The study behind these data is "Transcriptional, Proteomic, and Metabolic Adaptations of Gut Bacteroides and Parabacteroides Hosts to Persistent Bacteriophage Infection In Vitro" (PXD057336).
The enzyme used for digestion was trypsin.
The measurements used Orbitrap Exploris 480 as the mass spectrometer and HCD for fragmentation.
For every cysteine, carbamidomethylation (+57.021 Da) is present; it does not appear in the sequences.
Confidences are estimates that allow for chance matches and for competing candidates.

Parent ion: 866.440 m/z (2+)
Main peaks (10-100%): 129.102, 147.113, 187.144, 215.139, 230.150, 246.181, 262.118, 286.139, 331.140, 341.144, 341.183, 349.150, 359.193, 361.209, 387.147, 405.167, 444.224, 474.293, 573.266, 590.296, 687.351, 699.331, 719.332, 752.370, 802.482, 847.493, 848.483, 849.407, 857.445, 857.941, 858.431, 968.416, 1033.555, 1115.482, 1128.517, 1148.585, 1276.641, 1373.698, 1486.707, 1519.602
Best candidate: TKEPGAN(+0.98)GEPLYLDVK
Conf.: very high, 99%
PTMs: deamidation on N7
Chemical formula: C77H122N18O27
Monoisotopic mass: 1730.8727 Da
Intensity explained: 61%
Cleavages seen: 10 of 15
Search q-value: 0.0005
Fragment annotation:
129.10,y1-H2O
147.11,y1
230.15,b2
246.18,y2
341.14,internal-PGAN(+0.98)
341.18,b3-H2O
359.19,b3
361.21,y3
474.29,y4
687.35,y13^2
699.33,b7
847.49,y7
857.45,prec-H2O^2
857.94,prec-H2O^2 iso1
1033.56,y9
1148.59,y10
1276.64,y12
1373.70,y13
1486.71,b14